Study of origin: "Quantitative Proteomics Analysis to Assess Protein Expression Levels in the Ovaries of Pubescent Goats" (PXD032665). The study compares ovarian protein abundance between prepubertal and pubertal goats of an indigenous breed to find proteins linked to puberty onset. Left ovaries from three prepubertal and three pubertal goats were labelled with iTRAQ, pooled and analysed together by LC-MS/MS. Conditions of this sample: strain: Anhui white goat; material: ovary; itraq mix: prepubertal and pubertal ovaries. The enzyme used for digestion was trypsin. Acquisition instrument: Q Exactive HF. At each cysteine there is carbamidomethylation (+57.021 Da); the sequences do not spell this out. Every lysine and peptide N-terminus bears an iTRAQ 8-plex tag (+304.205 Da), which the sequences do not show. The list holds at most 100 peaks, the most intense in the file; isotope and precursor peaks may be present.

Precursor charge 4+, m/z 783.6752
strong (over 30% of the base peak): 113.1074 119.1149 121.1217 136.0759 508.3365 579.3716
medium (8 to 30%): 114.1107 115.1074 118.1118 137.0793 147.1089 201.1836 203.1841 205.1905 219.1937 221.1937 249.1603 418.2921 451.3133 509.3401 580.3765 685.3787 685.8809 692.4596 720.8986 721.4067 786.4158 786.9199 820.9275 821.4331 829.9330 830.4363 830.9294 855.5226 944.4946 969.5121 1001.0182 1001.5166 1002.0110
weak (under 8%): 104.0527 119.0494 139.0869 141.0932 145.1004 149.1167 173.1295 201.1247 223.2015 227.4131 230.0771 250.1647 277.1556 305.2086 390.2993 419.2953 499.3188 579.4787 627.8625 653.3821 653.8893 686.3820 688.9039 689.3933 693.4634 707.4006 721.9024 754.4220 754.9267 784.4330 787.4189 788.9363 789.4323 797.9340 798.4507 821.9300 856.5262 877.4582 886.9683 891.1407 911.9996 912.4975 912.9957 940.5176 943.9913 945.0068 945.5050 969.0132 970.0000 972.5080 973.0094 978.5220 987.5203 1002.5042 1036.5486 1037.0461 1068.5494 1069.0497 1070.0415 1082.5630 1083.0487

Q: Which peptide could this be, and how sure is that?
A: IM[+15.9949]KGEADAMSLDGGYLYIAGK [0.99]

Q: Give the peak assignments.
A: 451.3133 [y1 +K]; 508.3365 [y2 +G]; 579.3716 [y3 +A]; 692.4596 [y4 +I]; 855.5226 [y5 +Y]; 418.2921 [b1 +I]; 499.3188 [b3++ +M[+15.9949]K]; 627.8625 [b6++ +GEA]; 685.3787 [b7++ +D]; 720.8986 [b8++ +A]; 786.4158 [b9++ +M]; 829.9330 [b10++ +S]; 943.9913 [b12++ +LD]; 972.5080 [b13++ +G]; 1001.0182 [b14++ +G]; 1082.5630 [b15++ +Y]; 820.9275 [b10-H2O++]; 821.4331 [b10-NH3++]; 877.4582 [b11-H2O++]; 390.2993 [a1]; 230.0771 [int DGG]; 249.1603 [int YL-CO]; 277.1556 [int YL]; 104.0527 [imm M]; 136.0759 [imm Y]; 305.2086 [cleaved tag]; 113.1074 [reporter]; 114.1107 [reporter]; 115.1074 [reporter]; 118.1118 [reporter]; 119.1149 [reporter]; 121.1217 [reporter]; 137.0793 [imm Y iso1]; 250.1647 [int YL-CO iso1]; 419.2953 [b1 iso1]; 509.3401 [y2 iso1]; 580.3765 [y3 iso1]; 685.8809 [b7++ iso1]; 686.3820 [b7++ iso2]; 693.4634 [y4 iso1]; 721.4067 [b8++ iso1]; 721.9024 [b8++ iso2]; 786.9199 [b9++ iso1]; 787.4189 [b9++ iso2]; 821.9300 [b10-NH3++ iso1]; 830.4363 [b10++ iso1]; 856.5262 [y5 iso1]; 944.4946 [b12++ iso1]; 973.0094 [b13++ iso1]

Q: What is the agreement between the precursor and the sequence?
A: The m/z calculates to 783.6775, so the error is -3.0 ppm.

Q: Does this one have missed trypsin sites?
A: n = 1; after K3.

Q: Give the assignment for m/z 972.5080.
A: The annotation at m/z 972.5080 is b13++, which stands for the first 13 residues (IMKGEADAMSLDG), charge 2+.